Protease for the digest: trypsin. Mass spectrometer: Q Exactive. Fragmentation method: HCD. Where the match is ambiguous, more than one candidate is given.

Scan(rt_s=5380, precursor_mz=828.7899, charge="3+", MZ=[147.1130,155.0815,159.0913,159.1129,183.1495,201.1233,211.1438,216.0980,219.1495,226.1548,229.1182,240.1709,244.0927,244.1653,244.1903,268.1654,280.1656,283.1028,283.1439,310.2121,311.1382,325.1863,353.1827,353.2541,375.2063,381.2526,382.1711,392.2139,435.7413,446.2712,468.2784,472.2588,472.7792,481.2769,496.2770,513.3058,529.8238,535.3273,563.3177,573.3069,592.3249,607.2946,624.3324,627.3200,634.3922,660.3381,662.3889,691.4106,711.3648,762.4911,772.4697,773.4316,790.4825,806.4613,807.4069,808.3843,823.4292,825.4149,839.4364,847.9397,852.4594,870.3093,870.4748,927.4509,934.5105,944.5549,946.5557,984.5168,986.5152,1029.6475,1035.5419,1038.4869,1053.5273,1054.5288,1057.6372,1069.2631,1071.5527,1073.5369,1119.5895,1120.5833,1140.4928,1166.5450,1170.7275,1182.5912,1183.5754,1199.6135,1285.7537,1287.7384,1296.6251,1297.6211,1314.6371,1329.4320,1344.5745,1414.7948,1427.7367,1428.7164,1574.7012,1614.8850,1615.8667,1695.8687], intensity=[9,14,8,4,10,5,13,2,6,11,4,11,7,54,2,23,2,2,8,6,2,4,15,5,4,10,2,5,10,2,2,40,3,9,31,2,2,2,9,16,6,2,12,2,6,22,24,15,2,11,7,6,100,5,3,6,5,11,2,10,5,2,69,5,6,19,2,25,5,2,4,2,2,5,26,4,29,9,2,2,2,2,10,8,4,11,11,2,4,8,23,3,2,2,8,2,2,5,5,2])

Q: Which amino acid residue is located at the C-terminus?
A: K (lysine).

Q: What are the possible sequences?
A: KPPSAPLVPGLLDQSNPLSTPMPK
How sure: 99%

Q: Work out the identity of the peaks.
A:
147.1130 → y1
155.0815 → internal PG
183.1495 → internal PL-CO
201.1233 → internal LS
211.1438 → internal PL
216.0980 → internal QS
226.1548 → b2
229.1182 → internal LD
244.0927 → internal DQ
244.1653 → y2
268.1654 → internal PGL
310.2121 → internal PLV
325.1863 → internal NPL
353.1827 → internal PPSA
375.2063 → y3
381.2526 → internal APLV
435.7413 → y8 2+
472.2588 → y4
472.7792 → b10 2+
481.2769 → b5
496.2770 → internal PGLLD
563.3177 → internal PPSAPL
573.3069 → y5
624.3324 → internal PGLLDQ
627.3200 → internal PLSTPM
660.3381 → y6
691.4106 → b7
762.4911 → a8
772.4697 → b8-H2O
790.4825 → b8
839.4364 → y16-NH3 2+
847.9397 → y16 2+
852.4594 → y8-H2O
870.4748 → y8
944.5549 → b10
984.5168 → y9
1029.6475 → a11
1054.5288 → y10-NH3
1057.6372 → b11
1071.5527 → y10
1170.7275 → b12
1182.5912 → y11-NH3
1199.6135 → y11
1285.7537 → b13
1296.6251 → y12-H2O
1297.6211 → y12-NH3
1314.6371 → y12
1614.8850 → b16